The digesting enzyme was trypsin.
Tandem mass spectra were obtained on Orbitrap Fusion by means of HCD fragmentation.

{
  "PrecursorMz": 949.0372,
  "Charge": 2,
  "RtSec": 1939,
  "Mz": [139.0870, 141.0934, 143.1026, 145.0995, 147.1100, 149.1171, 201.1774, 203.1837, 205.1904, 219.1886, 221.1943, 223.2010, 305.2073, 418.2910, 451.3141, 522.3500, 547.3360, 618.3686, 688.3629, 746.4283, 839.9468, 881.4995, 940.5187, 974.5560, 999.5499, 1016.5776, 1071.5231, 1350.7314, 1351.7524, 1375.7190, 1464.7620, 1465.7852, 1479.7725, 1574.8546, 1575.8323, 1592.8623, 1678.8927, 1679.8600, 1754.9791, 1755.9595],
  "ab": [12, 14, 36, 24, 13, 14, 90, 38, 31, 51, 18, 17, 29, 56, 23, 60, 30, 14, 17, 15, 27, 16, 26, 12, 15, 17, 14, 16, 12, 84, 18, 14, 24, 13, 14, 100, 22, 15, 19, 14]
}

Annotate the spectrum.
y1+ at 451.3141, y2+ at 522.3500, y5+ at 881.4995, y9+ at 1350.7314, y10+ at 1479.7725, b1+ at 418.2910, b2+ at 547.3360, b3+ at 618.3686, b4+ at 746.4283, b6+ at 1016.5776, b9+ at 1375.7190, b9++ at 688.3629, b6-NH3+ at 999.5499, prec-NH3++ at 940.5187, tag ion at 305.2073

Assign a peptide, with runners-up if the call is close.
[iTRAQ8plex]-IEAQNRPFDAK[iTRAQ8plex]
Estimated confidence: 0.99

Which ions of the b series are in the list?
b1, b2, b3, b4, b6 and b9.

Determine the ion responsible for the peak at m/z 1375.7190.
At m/z 1375.7190 the ion is b9+, which denotes the first 9 residues (IEAQNRPFD), charge 1+.

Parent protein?
Myosin-2 (MYH2, Q9TV63), residues 25 to 35; number of other genes with the same peptide: 5.